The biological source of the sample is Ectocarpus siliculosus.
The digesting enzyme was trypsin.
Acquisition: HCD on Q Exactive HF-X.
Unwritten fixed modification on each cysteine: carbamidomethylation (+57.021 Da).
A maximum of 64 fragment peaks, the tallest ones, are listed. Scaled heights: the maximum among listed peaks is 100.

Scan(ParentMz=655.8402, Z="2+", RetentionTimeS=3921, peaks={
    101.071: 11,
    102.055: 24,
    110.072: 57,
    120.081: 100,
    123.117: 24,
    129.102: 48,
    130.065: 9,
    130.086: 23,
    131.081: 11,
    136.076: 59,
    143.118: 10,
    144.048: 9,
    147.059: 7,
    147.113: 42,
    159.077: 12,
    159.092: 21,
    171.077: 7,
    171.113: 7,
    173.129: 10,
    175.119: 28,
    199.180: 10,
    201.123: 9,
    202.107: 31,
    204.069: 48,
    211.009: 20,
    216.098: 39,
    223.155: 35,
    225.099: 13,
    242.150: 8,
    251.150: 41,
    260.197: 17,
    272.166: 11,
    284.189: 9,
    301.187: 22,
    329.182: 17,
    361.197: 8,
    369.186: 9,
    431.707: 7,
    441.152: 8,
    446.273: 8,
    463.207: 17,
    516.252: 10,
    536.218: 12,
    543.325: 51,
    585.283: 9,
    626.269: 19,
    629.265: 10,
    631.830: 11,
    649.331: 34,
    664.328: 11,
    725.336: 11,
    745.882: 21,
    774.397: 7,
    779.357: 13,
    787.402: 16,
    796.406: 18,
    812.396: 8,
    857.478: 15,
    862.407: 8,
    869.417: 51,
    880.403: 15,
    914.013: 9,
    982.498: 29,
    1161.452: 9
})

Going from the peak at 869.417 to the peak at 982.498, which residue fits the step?
Measured gap 113.081 versus residue mass 113.084: a match to leucine or isoleucine (L/I).

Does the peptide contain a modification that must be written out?
Negative.

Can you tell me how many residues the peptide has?
The peptide is 12 residues long.

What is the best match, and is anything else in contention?
- SAGLLGYPETFR: confident, 99%

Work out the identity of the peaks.
  120.081 Imm-F
  136.076 Imm-Y
  869.417 y7+
  216.098 b3+
  649.331 y5+
  982.498 y8+
  175.119 y1+
  102.055 Imm-E
  301.187 a4+
  329.182 b4+
  159.077 b2+
  131.081 a2+
  812.396 y6+
  242.150 internal AGL

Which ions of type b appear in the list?
b2, b3 and b4.

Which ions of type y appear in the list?
y1, y5, y6, y7 and y8.

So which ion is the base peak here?
The signal at m/z 120.081 corresponds to Imm-F, namely the immonium ion of phenylalanine.

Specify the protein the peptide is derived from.
Saccharopine dehydrogenase NADP binding domain-containing protein (Esi_0070_0139, D8LSB2), residues 261 to 272.